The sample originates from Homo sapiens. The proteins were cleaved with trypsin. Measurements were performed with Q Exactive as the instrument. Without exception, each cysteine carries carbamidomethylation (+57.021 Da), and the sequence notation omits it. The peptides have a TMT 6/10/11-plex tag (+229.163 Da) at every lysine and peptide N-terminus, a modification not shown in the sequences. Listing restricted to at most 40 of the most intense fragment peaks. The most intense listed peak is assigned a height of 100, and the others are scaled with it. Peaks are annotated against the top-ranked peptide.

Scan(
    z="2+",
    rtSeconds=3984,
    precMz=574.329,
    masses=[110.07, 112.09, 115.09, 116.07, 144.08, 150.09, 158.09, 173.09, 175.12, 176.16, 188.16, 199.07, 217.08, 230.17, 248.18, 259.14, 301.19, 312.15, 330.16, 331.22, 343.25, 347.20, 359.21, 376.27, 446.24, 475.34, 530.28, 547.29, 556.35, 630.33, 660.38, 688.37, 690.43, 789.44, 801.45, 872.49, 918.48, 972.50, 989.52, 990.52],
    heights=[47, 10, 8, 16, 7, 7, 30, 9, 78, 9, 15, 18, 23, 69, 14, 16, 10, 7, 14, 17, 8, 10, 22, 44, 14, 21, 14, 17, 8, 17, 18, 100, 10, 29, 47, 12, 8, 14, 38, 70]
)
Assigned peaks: 175.12 [y1 +R]; 347.20 [y3 +AT]; 789.44 [y7]; 359.21 [b1 +E]; 446.24 [b2 +S]; 688.37 [b4 +EL]; 801.45 [b5 +L]; 872.49 [b6 +A]; 158.09 [y1-NH3]; 259.14 [y2-NH3]; 556.35 [y5-NH3]; 331.22 [a1]; 547.29 [a3]; 660.38 [a4]; 173.09 [internal AT]; 199.07 [internal SE-H2O]; 217.08 [internal SE]; 312.15 [internal SEL-H2O]; 330.16 [internal SEL]; 112.09 [imm R-NH3]; 230.17 [tag ion]
Leading candidate: ESELLATR
Conf.: almost certain
Modified residues: only the fixed ones
Calculated mass: 1146.6447 Da
Cleavages seen: 6 of 7
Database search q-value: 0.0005
Observed mass: 1146.643 Da
Order not fixed by the main ion series: E3-L4